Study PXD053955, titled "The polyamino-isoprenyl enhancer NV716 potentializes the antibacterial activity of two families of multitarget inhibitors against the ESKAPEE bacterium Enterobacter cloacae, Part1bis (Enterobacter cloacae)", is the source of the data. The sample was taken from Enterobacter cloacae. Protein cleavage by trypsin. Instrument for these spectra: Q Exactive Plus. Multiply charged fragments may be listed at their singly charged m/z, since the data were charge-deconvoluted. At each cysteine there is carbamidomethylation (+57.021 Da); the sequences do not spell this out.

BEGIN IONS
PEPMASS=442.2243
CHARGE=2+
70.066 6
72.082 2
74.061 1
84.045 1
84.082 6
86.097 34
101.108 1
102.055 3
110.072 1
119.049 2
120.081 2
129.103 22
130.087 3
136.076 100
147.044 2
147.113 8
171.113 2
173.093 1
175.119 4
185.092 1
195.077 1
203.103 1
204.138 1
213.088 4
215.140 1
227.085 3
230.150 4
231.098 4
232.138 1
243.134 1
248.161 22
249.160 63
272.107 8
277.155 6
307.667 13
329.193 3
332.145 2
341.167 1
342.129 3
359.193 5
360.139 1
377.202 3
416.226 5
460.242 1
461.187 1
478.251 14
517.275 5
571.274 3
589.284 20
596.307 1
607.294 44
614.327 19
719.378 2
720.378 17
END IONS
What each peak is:
147.11: y1
248.16: y2
377.20: y3
478.25: y4
607.29: y5
720.38: y6
277.16: b2
129.10: y1-H2O
130.09: y1-NH3
230.15: y2-H2O
359.19: y3-H2O
460.24: y4-H2O
589.28: y5-H2O
249.16: a2
203.10: internal ET-CO
213.09: internal ET-H2O
215.14: internal IE-CO
231.10: internal ET
243.13: internal IE
332.15: internal TET
342.13: internal ETE-H2O
360.14: internal ETE
461.19: internal ETET
74.06: Imm-T
84.05: Imm-E-H2O
84.08: Imm-K-NH3
86.10: Imm-L/I
101.11: Imm-K
102.06: Imm-E
136.08: Imm-Y
Top candidate: YIETETK, probability 99%
Modifications: none | Intensity explained: 82% | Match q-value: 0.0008 | Species: Enterobacter cloacae | Observed mass: 882.434 Da